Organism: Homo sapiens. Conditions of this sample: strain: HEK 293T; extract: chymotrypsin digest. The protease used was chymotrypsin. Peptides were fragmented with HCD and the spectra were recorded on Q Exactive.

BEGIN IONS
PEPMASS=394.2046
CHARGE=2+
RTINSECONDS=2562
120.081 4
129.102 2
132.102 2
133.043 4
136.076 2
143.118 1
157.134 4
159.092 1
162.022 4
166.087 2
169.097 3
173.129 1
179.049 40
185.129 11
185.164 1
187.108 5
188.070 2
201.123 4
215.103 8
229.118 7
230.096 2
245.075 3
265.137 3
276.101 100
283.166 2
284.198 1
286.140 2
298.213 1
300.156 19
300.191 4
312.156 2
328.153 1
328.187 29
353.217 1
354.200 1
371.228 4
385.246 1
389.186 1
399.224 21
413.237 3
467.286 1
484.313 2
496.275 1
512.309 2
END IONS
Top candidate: VDIAIPC[Carbamidomethyl] [near certain]
Chemical formula: C34H58N8O11S
Calculated mass: 786.3946 Da
Precursor mass error: +0.1 ppm
Backbone bonds with an ion: 5 of 6
Residues the ladder does not order: V1-D2
Matched peaks:
- y(1), 179.049
- y(2), 276.101
- y(3), 389.186
- b(2), 215.103
- b(3), 328.187
- b(4), 399.224
- b(5), 512.309
- a(2), 187.108
- a(3), 300.191
- a(4), 371.228
- a(5), 484.313
- internal IA-CO, 157.134
- internal IA, 185.129
- internal DI-CO, 201.123
- internal DI, 229.118
- internal IAI, 298.213
- internal DIA, 300.156
- internal DIAI, 413.237
- Imm-C(cam), 133.043